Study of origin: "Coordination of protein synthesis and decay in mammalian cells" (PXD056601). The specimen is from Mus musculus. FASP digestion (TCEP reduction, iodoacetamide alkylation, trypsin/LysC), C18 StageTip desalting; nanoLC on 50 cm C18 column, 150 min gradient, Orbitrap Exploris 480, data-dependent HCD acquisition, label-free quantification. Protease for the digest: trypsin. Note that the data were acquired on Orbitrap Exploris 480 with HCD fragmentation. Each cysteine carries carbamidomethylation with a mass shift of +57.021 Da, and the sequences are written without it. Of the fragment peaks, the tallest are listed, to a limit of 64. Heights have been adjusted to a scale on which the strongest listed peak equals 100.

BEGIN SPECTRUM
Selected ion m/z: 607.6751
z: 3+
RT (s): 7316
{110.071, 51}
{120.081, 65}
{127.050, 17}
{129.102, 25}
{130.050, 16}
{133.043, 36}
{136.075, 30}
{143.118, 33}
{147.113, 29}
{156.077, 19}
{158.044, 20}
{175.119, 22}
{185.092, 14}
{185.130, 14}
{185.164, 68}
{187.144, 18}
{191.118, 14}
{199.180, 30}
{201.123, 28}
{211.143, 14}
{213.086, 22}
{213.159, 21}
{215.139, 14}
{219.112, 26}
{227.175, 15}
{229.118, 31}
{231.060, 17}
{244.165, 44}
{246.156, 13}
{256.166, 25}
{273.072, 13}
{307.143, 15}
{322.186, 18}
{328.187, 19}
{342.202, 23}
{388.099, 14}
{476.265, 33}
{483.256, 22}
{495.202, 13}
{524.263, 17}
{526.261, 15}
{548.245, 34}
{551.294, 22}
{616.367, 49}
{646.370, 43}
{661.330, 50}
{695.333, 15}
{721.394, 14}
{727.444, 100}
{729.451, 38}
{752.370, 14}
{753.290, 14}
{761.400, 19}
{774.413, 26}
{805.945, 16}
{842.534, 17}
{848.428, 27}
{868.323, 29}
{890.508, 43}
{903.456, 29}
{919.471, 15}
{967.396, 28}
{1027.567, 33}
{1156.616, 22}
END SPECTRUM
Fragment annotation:
616.367 y6
244.165 y2
729.451 y7
147.113 y1
256.166 y5-18^2+
129.102 y1-18
842.534 y8
526.261 b6
Peptide call: GNPSGIQPDLLISLTAPK
Match probability: 90%
Explained intensity: 14%
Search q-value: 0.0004
Observed mass: 1820.003 Da
Likely also present: RFDEILEASDGIMVAR, 3+, precursor 607.97. Ions: y1 175.119, y2 246.156, y4 476.265, b4 548.245, y6 646.370, b5 661.330, y7 761.400, b6 774.413, y8 848.428, b7 903.456, y9 919.471